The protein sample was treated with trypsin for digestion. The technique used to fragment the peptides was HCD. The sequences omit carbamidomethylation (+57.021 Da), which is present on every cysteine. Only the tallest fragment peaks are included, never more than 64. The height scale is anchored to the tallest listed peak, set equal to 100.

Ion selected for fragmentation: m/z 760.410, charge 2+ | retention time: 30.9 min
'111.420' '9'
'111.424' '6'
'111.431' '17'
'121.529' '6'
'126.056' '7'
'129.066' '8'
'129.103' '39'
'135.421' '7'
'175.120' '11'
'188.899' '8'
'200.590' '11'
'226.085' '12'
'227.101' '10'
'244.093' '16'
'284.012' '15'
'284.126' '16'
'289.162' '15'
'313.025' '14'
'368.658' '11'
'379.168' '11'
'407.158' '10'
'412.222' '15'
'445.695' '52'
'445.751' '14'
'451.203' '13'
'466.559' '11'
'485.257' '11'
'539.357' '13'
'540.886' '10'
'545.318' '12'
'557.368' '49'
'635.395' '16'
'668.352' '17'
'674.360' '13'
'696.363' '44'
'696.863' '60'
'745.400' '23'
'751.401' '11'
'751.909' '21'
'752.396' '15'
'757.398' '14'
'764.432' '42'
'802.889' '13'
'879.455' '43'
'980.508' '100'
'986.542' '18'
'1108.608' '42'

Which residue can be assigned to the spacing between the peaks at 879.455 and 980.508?
The interval measures 101.053 and matches threonine (T), residue mass 101.048.

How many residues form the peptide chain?
The peptide has 13 residues.

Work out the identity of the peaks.
  175.120 y_1+ +R
  635.395 y_5+
  764.432 y_6+ +E
  879.455 y_7+ +D
  980.508 y_8+ +T
  1108.608 y_9+ +K
  696.363 y_12++ +GPE
  412.222 b_4+
  751.401 precursor-H2O++
  751.909 precursor-NH3++
  284.126 int. GPE
  696.863 y_12++ isotope

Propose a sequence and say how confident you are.
1) KGPEKTDEYLLAR 0.99